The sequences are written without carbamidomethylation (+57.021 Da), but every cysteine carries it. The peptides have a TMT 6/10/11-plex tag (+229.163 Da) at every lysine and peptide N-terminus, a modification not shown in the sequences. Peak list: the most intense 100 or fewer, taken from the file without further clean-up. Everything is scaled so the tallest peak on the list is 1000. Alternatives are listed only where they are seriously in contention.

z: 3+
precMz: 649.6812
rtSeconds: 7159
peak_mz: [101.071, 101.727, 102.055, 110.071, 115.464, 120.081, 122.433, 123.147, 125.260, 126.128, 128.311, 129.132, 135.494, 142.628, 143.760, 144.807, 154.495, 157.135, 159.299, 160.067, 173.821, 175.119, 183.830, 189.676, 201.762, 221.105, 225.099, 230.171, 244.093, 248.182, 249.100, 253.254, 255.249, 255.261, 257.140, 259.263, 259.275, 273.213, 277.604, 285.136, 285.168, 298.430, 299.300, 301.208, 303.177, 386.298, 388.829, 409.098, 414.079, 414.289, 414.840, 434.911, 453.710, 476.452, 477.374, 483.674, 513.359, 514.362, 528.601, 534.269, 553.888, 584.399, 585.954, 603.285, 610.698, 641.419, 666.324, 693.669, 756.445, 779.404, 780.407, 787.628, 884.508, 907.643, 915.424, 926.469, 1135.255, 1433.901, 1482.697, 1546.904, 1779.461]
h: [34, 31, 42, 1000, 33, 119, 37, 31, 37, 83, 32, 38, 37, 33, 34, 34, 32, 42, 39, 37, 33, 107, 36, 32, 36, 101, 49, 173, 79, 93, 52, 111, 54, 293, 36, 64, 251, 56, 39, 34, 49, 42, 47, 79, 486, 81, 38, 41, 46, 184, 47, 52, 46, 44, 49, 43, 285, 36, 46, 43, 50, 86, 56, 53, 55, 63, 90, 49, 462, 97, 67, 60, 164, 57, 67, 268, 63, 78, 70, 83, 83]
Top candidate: ALVAGDQHFITFDQR
Match probability: 99%
Chemical formula: C85[13C]4H136N23[15N]O25
Theoretical neutral mass: 1946.0213 Da
Matched intensity: 57%
Precursor neutral mass: 1946.022 Da
Specificity: one end was not made by the enzyme
Fragment annotation: 101.07 Q immonium, 110.07 H immonium, 120.08 F immonium, 126.13 reporter, 129.13 reporter, 175.12 y1, 230.17 tag ion, 244.09 internal DQ, 257.14 internal HF-CO, 273.21 a1, 285.14 internal HF, 285.17 y2-H2O, 301.21 b1, 303.18 y2, 386.30 a2, 414.29 b2, 513.36 b3, 514.36 b3 13C, 584.40 b4, 641.42 b5, 666.32 y5, 756.45 b6, 779.40 y6, 780.41 y6 13C, 884.51 b7, 926.47 y7

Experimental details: Sample: Mytilus galloprovincialis. Hemolymph pools centrifuged into hemocytes and serum; urea/thiourea/CHAPS lysis, acetone precipitation, TCEP/IAA, trypsin digestion; TMT-10plex labelling (5 control, 5 infected), high-pH reversed-phase fractionation into 8 fractions; nanoLC-MS/MS on LTQ-Orbitrap Elite. The digestion used trypsin. Run on LTQ Orbitrap Elite.